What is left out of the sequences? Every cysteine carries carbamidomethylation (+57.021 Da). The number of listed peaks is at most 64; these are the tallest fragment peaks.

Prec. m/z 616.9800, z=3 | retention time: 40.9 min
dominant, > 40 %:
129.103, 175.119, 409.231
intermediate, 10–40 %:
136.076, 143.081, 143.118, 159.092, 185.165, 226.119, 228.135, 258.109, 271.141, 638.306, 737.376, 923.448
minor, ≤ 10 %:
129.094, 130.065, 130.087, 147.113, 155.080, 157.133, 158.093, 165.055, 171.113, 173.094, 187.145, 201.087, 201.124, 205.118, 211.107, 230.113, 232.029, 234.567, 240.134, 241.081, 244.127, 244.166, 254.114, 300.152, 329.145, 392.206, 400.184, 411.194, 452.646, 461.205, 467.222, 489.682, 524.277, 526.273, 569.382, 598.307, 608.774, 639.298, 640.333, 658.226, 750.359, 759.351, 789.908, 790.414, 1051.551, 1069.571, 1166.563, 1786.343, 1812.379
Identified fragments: 175.119 = y1, 409.231 = y3, 205.118 = y3^2+, 638.306 = y5, 737.376 = y6, 923.448 = y7, 1051.551 = y8, 526.273 = y8^2+, 1166.563 = y9, 640.333 = y10^2+, 789.908 = y13^2+, 143.081 = b1, 271.141 = b2, 400.184 = b3, 158.093 = y1-17, 392.206 = y3-17, 254.114 = b2-17, 143.118 = internal AV-28, 171.113 = internal AV, 173.094 = internal EA-28, 201.087 = internal EA, 230.113 = internal QE-28, 244.127 = internal DK, 258.109 = internal QE, 329.145 = internal QEA, 159.092 = imm W, 790.414 = y13^2+ M+1
Possible peptides:
- [+43.0058]-VQEAVLDKWVNDPHR (0.90)
Molecular formula: C81H125N25O25 | Precursor error: -5.2 ppm | Intensity explained: 63% | Bond coverage: 11 of 14 | Protein match: Golgi phosphoprotein 3 (GOLPH3, Q9H4A6) | Residues: 217-231 | Taxon: Homo sapiens | Order taken from the database: A4-V5, N11-D12, P13-H14

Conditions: The sample is from Homo sapiens. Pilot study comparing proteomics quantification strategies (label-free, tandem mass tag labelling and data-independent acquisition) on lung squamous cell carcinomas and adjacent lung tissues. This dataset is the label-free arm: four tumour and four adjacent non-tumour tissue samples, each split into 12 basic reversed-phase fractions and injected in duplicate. The sample was digested using trypsin. Ions fragmented via HCD.